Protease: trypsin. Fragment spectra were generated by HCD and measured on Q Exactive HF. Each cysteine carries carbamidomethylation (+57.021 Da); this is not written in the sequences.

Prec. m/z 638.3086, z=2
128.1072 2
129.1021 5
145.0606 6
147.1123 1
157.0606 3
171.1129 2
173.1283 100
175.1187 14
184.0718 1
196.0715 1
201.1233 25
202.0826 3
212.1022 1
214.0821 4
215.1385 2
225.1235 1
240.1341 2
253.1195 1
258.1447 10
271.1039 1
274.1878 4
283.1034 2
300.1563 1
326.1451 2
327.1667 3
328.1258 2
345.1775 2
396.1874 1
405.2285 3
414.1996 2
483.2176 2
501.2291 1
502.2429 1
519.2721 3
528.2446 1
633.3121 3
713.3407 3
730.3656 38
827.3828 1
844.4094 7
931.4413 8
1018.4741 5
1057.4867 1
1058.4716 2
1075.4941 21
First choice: SLGSSNPNNMVR (prob. 0.99)
Modifications: none
Molecular formula: C50H86N18O19S
Explained intensity: 90%
Observed mass: 1274.603 Da
Peak assignments: int. GS = 145.0606, int. LG = 171.1129, a2 = 173.1283, y1 = 175.1187, int. SN-H2O = 184.0718, b2 = 201.1233, int. SN = 202.0826, int. NP = 212.1022, b3-H2O = 240.1341, b3 = 258.1447, y2 = 274.1878, int. NPN = 326.1451, b4-H2O = 327.1667, b4 = 345.1775, y3 = 405.2285, b5-H2O = 414.1996, y9-NH3 2+ = 501.2291, y4-NH3 = 502.2429, y4 = 519.2721, b6-H2O = 528.2446, y5 = 633.3121, y6-NH3 = 713.3407, y6 = 730.3656, y7-NH3 = 827.3828, y7 = 844.4094, y8 = 931.4413, y9 = 1018.4741, y10-H2O = 1057.4867, y10-NH3 = 1058.4716, y10 = 1075.4941